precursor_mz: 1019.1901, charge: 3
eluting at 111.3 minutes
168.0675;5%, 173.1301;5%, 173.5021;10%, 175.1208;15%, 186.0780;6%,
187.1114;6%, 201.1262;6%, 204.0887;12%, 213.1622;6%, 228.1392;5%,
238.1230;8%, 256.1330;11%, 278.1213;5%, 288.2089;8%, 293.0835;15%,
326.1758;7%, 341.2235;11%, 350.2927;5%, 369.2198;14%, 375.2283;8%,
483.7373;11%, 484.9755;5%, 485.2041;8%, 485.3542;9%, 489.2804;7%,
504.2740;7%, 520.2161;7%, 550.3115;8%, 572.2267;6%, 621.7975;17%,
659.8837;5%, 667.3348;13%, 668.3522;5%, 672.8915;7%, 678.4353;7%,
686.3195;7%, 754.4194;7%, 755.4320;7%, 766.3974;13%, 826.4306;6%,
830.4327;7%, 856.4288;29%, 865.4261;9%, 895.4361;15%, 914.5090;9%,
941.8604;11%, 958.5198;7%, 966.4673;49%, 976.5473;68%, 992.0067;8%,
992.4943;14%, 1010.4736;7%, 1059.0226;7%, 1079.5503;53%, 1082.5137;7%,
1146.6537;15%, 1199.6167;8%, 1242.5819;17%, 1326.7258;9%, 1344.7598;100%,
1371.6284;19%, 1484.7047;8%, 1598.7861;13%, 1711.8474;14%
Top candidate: HLEGLSEEAIM[Dioxidation]ELNLPTGIPIVYELDK
Confidence in the match: toss-up
Alternative assignments: none close
Measured neutral mass: 3054.548 Da
Annotation:
168.0675;5% <none>, 173.1301;5% <int(LS-28)>, 173.5021;10% <none>, 175.1208;15% <none>, 186.0780;6% <none>,
187.1114;6% <none>, 201.1262;6% <int(LS)>, 204.0887;12% <none>, 213.1622;6% <int(IV)>, 228.1392;5% <int(LN)>,
238.1230;8% <int(PTG-18)>, 256.1330;11% <int(PTG)>, 278.1213;5% <none>, 288.2089;8% <none>, 293.0835;15% <int(M[Dioxidation]E)>,
326.1758;7% <none>, 341.2235;11% <int(LNL)>, 350.2927;5% <none>, 369.2198;14% <int(LPTG)>, 375.2283;8% <y_3>,
483.7373;11% <b_9^2>, 484.9755;5% <none>, 485.2041;8% <none>, 485.3542;9% <none>, 489.2804;7% <none>,
504.2740;7% <y_4>, 520.2161;7% <int(M[Dioxidation]ELN)>, 550.3115;8% <b_5>, 572.2267;6% <none>, 621.7975;17% <b_11^2>,
659.8837;5% <none>, 667.3348;13% <y_5>, 668.3522;5% <none>, 672.8915;7% <y_12^2>, 678.4353;7% <none>,
686.3195;7% <b_12^2>, 754.4194;7% <none>, 755.4320;7% <none>, 766.3974;13% <none>, 826.4306;6% <none>,
830.4327;7% <none>, 856.4288;29% <b_15^2>, 865.4261;9% <none>, 895.4361;15% <b_8>, 914.5090;9% <none>,
941.8604;11% <none>, 958.5198;7% <none>, 966.4673;49% <b_9>, 976.5473;68% <y_8>, 992.0067;8% <none>,
992.4943;14% <none>, 1010.4736;7% <none>, 1059.0226;7% <none>, 1079.5503;53% <b_10>, 1082.5137;7% <none>,
1146.6537;15% <y_10>, 1199.6167;8% <none>, 1242.5819;17% <b_11>, 1326.7258;9% <none>, 1344.7598;100% <y_12>,
1371.6284;19% <b_12>, 1484.7047;8% <b_13>, 1598.7861;13% <none>, 1711.8474;14% <b_15>

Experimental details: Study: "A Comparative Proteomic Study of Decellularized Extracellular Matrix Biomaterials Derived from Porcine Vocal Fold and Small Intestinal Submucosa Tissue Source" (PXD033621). Sampled organism(s): Sus scrofa. Experimental condition: material: small intestinal submucosa; treatment: decellularized (commercial). The proteins had been digested by trypsin. The instrument in this experiment was Orbitrap Fusion.